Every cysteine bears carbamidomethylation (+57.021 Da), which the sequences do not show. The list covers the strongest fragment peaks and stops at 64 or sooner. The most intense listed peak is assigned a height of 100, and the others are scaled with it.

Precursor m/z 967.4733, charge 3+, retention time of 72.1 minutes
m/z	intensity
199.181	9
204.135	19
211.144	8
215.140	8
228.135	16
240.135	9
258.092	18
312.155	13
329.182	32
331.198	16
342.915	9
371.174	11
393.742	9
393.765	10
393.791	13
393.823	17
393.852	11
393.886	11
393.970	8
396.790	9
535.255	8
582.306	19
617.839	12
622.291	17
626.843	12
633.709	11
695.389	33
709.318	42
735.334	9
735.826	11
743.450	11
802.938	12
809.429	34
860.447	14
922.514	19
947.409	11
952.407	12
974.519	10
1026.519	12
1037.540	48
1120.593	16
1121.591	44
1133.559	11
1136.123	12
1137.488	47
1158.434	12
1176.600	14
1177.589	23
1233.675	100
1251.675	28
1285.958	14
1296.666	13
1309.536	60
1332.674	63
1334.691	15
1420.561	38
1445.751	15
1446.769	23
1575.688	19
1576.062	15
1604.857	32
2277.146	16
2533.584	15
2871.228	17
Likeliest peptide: HYAPLLNLDLTIVQGDGQNESSCLDK
Confidence: 90%
Mods: only the fixed ones
Monoisotopic mass: 2899.4022 Da
Error: -1.4 ppm
Matched intensity: 40%
Labelled peaks: y4 (535.255), y5 (622.291), y6 (709.318), y8 (952.407), y10 (1137.488), y12 (1309.536), b5 (582.306), b6 (695.389), b7 (809.429), b8 (922.514), b9 (1037.540), b11 (1251.675), y13-17 (1420.561), b11-18 (1233.675)

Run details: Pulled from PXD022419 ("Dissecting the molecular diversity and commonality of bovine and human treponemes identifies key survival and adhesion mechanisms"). The sample: organism: Treponema phagedenis; material: cell pellet. The digesting enzyme was trypsin. Measurements were performed with Q Exactive as the instrument.